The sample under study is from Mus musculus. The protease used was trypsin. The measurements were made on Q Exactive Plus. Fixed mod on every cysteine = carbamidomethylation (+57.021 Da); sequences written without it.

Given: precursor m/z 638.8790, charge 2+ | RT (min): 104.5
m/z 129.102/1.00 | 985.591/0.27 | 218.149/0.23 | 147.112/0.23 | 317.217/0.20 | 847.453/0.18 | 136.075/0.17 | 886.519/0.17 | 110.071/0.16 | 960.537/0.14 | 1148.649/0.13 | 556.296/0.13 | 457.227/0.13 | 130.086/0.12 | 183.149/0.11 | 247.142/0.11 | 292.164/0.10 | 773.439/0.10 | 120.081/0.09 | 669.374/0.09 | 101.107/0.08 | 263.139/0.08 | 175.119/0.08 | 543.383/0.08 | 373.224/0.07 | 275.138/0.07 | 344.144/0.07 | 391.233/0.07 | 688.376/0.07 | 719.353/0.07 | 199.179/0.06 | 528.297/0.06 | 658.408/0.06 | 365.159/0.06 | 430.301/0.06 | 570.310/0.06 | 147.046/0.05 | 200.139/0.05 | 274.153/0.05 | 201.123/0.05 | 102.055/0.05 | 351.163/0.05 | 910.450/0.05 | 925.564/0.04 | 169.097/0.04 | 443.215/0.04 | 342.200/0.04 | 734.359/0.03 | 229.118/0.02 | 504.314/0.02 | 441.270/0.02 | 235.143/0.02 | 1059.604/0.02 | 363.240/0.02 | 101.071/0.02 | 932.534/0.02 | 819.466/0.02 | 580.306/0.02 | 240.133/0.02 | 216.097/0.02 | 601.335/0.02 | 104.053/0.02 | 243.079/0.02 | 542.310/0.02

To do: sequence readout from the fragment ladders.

At charge 2+, a precursor m/z of 638.8790 gives a neutral mass of 1275.743 Da.

y-ion ladder, read starting at the C-terminus, from H2O plus a proton (19.018):
y1 147.112: +128.094 = K
y2 218.149: +71.037 = A
y3 317.217: +99.068 = V
y4 430.301: +113.084 = L/I
y5 543.383: +113.082 = L/I
y6 658.408: +115.025 = D
y7 773.439: +115.031 = D
y8 886.519: +113.080 = L/I
y9 985.591: +99.072 = V
y10 1148.649: +163.058 = Y
Mass difference, last y ion to MH+: 128.10 = K

b series, N-terminal end first, starting from the mass of a proton (1.007):
b2 292.164: +291.157 = a mass that would fit K + Y
b3 391.233: +99.069 = V
b4 504.314: +113.081 = L/I
b(n) 847.453: +343.139 = a gap, left open
b(n) 960.537: +113.084 = L/I
b(n) 1059.604: +99.067 = V
Gap between the last b ion and the whole peptide (MH+, less water): 199.14 = a mass that would fit A + K

Peptide match KYVLDDLIVAK; calc. mass 1275.744 Da. Note that the steps do not separate L from I.

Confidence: 0.99
Marked peaks:
ion	m/z
a1	101.107
y1-H2O	129.102
y1-NH3	130.086
immonium Y	136.075
y1	147.112
y2-H2O	200.139
y2-NH3	201.123
y2	218.149
internal LD	229.118
internal YV-CO	235.143
internal YV	263.139
b2-H2O	274.153
b2-NH3	275.138
b2	292.164
y3	317.217
internal DLI	342.200
internal LDD	344.144
a3	363.240
b3-H2O	373.224
b3	391.233
y4	430.301
internal DLIV	441.270
internal VLDD	443.215
internal LDDL	457.227
b4	504.314
y5	543.383
b5-H2O	601.335
y6	658.408
y7	773.439
b7	847.453
y8	886.519
b8	960.537
y9	985.591
b9	1059.604
y10	1148.649